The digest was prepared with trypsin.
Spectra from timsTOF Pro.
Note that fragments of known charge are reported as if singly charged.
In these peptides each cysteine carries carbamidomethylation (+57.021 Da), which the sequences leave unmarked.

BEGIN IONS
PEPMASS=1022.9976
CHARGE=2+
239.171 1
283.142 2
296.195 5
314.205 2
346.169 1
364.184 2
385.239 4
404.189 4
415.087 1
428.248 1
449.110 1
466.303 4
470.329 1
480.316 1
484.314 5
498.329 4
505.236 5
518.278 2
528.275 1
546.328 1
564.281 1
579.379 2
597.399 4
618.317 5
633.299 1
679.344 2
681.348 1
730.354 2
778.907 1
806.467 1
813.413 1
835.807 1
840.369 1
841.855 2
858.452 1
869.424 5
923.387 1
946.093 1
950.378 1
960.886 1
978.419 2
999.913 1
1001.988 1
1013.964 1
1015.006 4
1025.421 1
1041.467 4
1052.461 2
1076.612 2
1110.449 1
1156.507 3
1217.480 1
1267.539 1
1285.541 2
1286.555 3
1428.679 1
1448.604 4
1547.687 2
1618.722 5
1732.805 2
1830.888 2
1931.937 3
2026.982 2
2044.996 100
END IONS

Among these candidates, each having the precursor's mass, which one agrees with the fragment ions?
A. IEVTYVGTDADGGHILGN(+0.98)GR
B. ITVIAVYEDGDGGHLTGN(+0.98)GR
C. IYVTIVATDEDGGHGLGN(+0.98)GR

Answer: B
Matched b and y fragment ions: 2 for A, 15 for B and 3 for C.

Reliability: 0.85
Explained peaks: {"296.195": "b3-H2O", "314.205": "b3", "404.189": "y4", "480.316": "b5-H2O", "498.329": "b5", "505.236": "y5", "579.379": "b6-H2O", "597.399": "b6", "618.317": "y6", "869.424": "y9", "1041.467": "y11", "1156.507": "y12", "1267.539": "y13-H2O", "1285.541": "y13", "1448.604": "y14", "1547.687": "y15", "1618.722": "y16", "1830.888": "y18", "1931.937": "y19", "2044.996": "p"}